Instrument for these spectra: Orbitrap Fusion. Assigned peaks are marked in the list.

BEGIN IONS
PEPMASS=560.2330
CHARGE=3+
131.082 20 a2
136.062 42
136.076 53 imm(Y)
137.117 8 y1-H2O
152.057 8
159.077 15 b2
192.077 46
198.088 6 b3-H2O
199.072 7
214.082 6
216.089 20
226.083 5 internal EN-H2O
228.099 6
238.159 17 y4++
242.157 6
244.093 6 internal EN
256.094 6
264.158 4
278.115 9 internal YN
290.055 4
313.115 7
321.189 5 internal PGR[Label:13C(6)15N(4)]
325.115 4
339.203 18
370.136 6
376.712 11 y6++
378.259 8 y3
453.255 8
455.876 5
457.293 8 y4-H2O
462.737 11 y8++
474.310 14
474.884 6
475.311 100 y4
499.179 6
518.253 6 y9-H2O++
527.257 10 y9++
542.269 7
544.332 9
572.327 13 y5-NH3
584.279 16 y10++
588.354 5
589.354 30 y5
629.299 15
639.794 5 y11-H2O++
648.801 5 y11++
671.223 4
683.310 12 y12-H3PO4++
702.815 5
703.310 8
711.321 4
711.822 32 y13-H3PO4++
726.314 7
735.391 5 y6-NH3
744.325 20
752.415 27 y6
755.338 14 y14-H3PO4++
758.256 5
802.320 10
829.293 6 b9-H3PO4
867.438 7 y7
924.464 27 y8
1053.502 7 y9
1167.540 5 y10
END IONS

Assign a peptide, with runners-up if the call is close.
ASGS[Phospho]ENEGDYNPGR[Label:13C(6)15N(4)]K[Label:13C(6)15N(2)]
Confidence in the match: 98%
Alternatives: none close

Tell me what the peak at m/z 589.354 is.
The peak at m/z 589.354 belongs to y5, i.e. the last 5 residues (NPGRK), charge 1+.

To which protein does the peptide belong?
DNA topoisomerase 2-beta (TOP2B, Q02880), residues 1549 to 1563.